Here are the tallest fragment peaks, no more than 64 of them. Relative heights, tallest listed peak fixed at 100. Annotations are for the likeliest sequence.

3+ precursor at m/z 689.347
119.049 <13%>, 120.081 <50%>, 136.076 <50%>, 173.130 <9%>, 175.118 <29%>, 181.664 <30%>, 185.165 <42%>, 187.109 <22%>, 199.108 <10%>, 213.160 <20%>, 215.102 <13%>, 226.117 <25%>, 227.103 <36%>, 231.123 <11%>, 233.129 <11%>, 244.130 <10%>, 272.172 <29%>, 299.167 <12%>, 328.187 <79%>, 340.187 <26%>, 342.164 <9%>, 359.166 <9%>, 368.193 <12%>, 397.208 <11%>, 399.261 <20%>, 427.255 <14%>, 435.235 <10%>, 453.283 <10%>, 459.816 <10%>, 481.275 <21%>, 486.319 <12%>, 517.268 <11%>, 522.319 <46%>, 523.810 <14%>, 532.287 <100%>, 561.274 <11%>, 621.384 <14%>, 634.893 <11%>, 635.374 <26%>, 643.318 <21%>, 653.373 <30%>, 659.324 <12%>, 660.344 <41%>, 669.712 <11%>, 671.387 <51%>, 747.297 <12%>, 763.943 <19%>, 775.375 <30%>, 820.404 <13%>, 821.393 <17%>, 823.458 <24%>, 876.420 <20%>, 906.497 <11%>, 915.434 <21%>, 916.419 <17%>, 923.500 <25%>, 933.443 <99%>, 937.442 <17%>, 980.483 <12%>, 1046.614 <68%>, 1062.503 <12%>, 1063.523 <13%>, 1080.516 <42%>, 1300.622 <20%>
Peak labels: 532.287: y4, 933.443: y8, 328.187: b3, 136.076: immonium Y, 120.081: immonium F, 1080.516: y9, 185.165: a2, 660.344: y5, 227.103: internal-PE, 775.375: y6, 272.172: y2, 175.118: y1, 340.187: internal-PEL, 226.117: internal-QP, 823.458: b8, 187.109: internal-VD-CO, 643.318: y5-NH3, 915.434: y8-H2O, 399.261: a4, 876.420: y7, 213.160: b2, 916.419: y8-NH3, 427.255: b4, 215.102: internal-VD, 1062.503: y9-H2O, 397.208: internal-PELG, 435.235: y3, 199.108: internal-PE-CO
Best hit: LVDVPELGYFGTDQPYPR (0.99)
Modifications: none; Calculated monoisotopic mass: 2065.0157 Da; Share of listed intensity explained: 59%; Protein match: Carboxylic acid reductase (car, Q50631); Species: Mycobacterium tuberculosis; Residues whose order the peaks leave open: L1-V2, P5-G8

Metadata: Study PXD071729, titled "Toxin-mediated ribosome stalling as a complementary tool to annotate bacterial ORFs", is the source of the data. Species: Mycobacterium tuberculosis H37Rv. Proteolytic enzyme: trypsin. The peptides were measured on Orbitrap Eclipse.